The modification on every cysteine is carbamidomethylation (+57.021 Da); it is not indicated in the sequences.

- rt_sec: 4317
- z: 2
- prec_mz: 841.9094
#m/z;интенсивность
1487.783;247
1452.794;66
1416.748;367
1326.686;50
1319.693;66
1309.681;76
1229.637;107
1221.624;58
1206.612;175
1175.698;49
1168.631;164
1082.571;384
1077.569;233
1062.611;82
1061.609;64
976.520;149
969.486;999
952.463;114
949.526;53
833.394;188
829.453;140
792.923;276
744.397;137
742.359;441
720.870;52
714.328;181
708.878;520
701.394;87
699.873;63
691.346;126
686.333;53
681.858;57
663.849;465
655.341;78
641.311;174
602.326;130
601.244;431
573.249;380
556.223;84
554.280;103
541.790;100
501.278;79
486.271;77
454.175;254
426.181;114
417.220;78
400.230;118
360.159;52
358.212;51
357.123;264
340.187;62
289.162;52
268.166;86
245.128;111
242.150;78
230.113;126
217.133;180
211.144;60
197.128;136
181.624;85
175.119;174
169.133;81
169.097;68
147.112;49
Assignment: [Gln->pyro-Glu]-QMNPFIQVTSHQNR (near certain, 99%)
PTMs: cyclisation to pyroglutamate on the N-terminus
Elemental formula: C72H111N23O22S
Intensity explained: 56%
Bond coverage: 11 of 13
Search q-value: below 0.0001
Protein: Ubiquitin-like modifier-activating enzyme 1 (Uba1, G3IBG3)
Taxon: Cricetulus griseus
Observed mass: 1681.804 Da
Fragment ions: 969.486 y8; 663.849 y11++; 742.359 y6; 601.244 b5; 1082.571 y9; 573.249 a5; 357.123 b3; 454.175 b4; 833.394 precursor-NH3++; 714.328 b6; 217.133 PF-CO internal; 641.311 y5; 175.119 y1; 426.181 a4; 952.463 y8-NH3; 245.128 PF internal; 1229.637 y10; 554.280 y4; 541.790 y9++; 655.341 y11-NH3++; 242.150 IQ internal; 417.220 y3; 486.271 PFIQ internal; 686.333 a6; 289.162 y2; 720.870 y12++; 358.212 PFI internal; 1326.686 y11
Likely interfering peptide: VPAPLETFQVTTPQR (2+), giving 197.128 b2; 268.166 b3; 400.230 y3; 501.278 y4; 602.326 y5; 701.394 y6; 829.453 y7; 976.520 y8; 1077.569 y9; 1206.612 y10; 1319.693 y11; 1416.748 y12; 1487.783 y13

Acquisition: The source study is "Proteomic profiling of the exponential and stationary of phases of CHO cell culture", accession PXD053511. The sample material stems from Cricetulus griseus. Cleaved with trypsin. Data were collected with HCD fragmentation on Orbitrap Eclipse.